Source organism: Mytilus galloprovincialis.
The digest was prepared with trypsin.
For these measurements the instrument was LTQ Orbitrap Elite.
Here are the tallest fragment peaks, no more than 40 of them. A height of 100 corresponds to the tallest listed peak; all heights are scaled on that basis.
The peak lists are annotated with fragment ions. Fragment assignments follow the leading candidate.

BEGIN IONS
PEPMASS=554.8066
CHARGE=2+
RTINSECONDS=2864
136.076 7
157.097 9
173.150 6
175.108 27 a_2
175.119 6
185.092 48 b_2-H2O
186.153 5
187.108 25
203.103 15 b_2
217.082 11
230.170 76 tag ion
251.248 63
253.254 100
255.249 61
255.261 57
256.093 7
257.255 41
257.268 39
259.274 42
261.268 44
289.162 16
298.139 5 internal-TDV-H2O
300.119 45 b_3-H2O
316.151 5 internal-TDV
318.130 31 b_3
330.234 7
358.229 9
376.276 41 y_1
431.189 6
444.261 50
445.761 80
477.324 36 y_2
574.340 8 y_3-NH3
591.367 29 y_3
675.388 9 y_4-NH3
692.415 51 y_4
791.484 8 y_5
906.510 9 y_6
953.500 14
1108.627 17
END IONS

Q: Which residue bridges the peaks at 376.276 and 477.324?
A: Between the peaks lies a gap of 101.048, matching threonine (T), for which the residue mass is 101.048.

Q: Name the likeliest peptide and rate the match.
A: TTDVTNTK[+229.1629]
Certainty: firm

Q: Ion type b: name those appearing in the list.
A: b2 and b3.

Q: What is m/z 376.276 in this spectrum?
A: The annotation at m/z 376.276 is y_1, which stands for the last residue (K), charge 1+.